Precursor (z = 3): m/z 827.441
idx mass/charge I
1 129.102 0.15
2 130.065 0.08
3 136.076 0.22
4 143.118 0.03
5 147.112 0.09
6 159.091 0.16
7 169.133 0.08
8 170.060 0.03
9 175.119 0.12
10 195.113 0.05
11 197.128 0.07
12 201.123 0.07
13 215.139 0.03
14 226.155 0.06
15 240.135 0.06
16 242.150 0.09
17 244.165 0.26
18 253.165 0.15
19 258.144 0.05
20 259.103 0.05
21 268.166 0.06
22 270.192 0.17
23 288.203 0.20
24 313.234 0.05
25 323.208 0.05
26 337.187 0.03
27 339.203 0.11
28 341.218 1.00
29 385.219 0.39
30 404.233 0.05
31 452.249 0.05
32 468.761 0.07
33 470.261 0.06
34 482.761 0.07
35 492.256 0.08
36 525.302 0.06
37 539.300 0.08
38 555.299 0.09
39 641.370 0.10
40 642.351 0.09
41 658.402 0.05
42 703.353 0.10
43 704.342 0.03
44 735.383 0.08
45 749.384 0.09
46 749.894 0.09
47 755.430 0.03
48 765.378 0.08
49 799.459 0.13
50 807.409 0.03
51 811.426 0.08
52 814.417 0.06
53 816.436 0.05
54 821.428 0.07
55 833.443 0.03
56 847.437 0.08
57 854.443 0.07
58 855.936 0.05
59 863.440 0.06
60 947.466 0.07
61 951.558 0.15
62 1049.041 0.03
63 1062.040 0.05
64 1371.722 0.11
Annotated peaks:
- y_3, 341.22
- b_3, 385.22
- y_2, 244.17
- b_2, 270.19
- immonium W, 159.09
- y_1-H2O, 129.10
- y_9, 951.56
- b_2-NH3, 253.17
- y_13, 1371.72
- b_5, 641.37
- y_6, 642.35
- b_8^2, 555.30
- y_1, 147.11
- b_12^2, 765.38
- y_15^2, 811.43
- internal-PV-CO, 169.13
- internal-PV, 197.13
- b_14-H2O^2, 854.44
- precursor-H2O^3, 821.43
- y_2-H2O, 226.16
- y_4, 470.26
- b_14^2, 863.44
- b_18-NH3^2, 1062.04
- y_3-H2O, 323.21
- y_4-H2O, 452.25
- internal-PP, 195.11
- y_7, 755.43
Ranked matches:
- LRDKQW(diox)HLEGSFPVLATEPPK 0.75
Observed mass: 2479.301 Da

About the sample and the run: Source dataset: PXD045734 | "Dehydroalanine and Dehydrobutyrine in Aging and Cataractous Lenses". The material is from Homo sapiens. Sample conditions: material: lens fiber cells; extract: urea-insoluble fraction; lens region: inner nucleus. Proteolysis: trypsin. Precursors were fragmented using HCD; instrument: Q Exactive.